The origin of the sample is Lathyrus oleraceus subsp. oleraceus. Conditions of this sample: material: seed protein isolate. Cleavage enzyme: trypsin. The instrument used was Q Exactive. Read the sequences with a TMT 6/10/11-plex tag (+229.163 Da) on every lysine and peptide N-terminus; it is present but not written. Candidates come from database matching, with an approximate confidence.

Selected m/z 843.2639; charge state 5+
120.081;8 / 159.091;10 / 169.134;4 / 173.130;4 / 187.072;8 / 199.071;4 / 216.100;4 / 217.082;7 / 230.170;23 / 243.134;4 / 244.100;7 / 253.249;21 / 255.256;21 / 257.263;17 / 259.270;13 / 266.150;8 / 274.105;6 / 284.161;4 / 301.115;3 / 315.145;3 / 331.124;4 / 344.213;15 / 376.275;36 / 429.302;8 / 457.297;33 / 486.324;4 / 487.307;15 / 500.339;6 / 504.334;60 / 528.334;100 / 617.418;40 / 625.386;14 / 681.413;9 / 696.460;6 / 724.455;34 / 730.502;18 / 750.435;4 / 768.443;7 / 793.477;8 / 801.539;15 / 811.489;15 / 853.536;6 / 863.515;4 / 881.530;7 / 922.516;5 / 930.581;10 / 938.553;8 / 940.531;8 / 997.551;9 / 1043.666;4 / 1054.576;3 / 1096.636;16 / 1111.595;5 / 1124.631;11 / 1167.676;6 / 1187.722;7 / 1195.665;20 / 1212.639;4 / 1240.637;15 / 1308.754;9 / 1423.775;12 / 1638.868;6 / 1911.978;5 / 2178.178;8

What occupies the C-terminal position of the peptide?
K, that is, lysine.

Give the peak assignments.
376.275 (y1), 504.334 (y2), 617.418 (y3), 730.502 (y4), 801.539 (y5), 930.581 (y6), 1043.666 (y7), 1187.722 (y9), 344.213 (b1), 457.297 (b2), 528.334 (b3), 625.386 (b4), 724.455 (b5), 811.489 (b6), 940.531 (b7), 997.551 (b8), 1054.576 (b9), 1111.595 (b10), 1240.637 (b11), 2178.178 (b18), 486.324 (y2-H2O), 487.307 (y2-NH3), 793.477 (b6-H2O), 922.516 (b7-H2O), 429.302 (a2), 500.339 (a3), 696.460 (a5), 1212.639 (a11), 187.072 (internal EG), 199.071 (internal SE-H2O), 217.082 (internal SE), 243.134 (internal LE), 266.150 (internal PVS-H2O), 274.105 (internal SEG), 284.161 (internal PVS), 301.115 (internal EGGG), 315.145 (internal GWA), 331.124 (internal DTN), 681.413 (internal EPPK), 768.443 (internal PPKES), 881.530 (internal PPKESL), 120.081 (imm. F), 159.091 (imm. W), 230.170 (cleaved tag)

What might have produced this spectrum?
NLAPVSEGGGEPPKESLGWAIDTNFGSLEALIQK [firm, 99%]

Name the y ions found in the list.
y1, y2, y3, y4, y5, y6, y7 and y9.